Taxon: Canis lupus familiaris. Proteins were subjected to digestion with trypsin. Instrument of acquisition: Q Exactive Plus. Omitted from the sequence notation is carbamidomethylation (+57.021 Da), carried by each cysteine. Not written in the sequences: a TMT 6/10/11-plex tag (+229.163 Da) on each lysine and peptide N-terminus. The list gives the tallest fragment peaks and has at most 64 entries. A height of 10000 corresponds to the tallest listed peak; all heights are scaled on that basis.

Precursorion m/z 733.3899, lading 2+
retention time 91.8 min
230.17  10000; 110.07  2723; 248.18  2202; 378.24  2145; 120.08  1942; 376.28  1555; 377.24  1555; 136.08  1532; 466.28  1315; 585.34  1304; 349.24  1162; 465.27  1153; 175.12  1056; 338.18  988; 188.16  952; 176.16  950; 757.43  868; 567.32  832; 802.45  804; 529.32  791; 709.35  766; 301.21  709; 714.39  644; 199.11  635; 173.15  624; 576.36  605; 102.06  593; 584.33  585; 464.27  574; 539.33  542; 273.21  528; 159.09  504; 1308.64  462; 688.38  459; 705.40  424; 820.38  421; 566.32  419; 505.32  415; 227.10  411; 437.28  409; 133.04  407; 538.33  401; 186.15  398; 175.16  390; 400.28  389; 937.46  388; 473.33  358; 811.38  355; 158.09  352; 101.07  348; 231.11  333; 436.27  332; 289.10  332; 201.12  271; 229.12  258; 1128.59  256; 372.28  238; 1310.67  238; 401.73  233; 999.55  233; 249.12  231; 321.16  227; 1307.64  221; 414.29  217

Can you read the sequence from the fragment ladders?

In neutral form, the 2+ precursor at m/z 733.3899 has a mass of 1464.765 Da.

y ladder as read from the C-terminus, with water plus a proton (19.018) as the base:
y1 175.12: +156.10 = R
y2 338.18: +163.06 = Y
y? 709.35: +371.17 = an unread stretch
y? 937.46: +228.11 = a gap that may be D + L/I, or E + V, or M + P (this step gives no order)
Delta (MH+ - last y): 528.31 = a gap that may be L/I + W, after taking off the terminal +229.16 (this step gives no order)

b ladder, starting at 1.007 for a proton, read from the N-terminus:
b1 301.21: +300.20 = A with the terminal +229.16
b2 414.29: +113.08 = L/I
b3 529.32: +115.03 = D
b5 757.43: +228.11 = a gap that may be D + L/I, or E + V, or M + P (this step gives no order)
b7 999.55: +242.12 = a gap that may be E + L/I, or N + Q (this step gives no order)
b8 1128.59: +129.04 = E
From the final b ion to the whole peptide (MH+ minus water): 319.17 = a gap that may be R + Y (this step gives no order)

Sequence with mass gaps: ALD{228.11}{242.12}EYR. Leu and Ile weigh the same, so both are written L.

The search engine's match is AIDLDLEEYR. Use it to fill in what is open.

LD accounts for the 228.11 gap (calc. 228.111).
LE accounts for the 242.12 gap (calc. 242.127).
Its calculated mass is 1464.766 Da, and the precursor gives 1464.765.

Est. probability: 0.99
Assigned peaks: 230.17 = tag ion; 136.08 = Imm-Y; 175.12 = y1; 338.18 = y2; 757.43 = b5; 529.32 = b3; 709.35 = y5; 301.21 = b1; 102.06 = Imm-E; 273.21 = a1; 937.46 = y7; 158.09 = y1-NH3; 1128.59 = b8; 999.55 = b7; 321.16 = y2-NH3; 414.29 = b2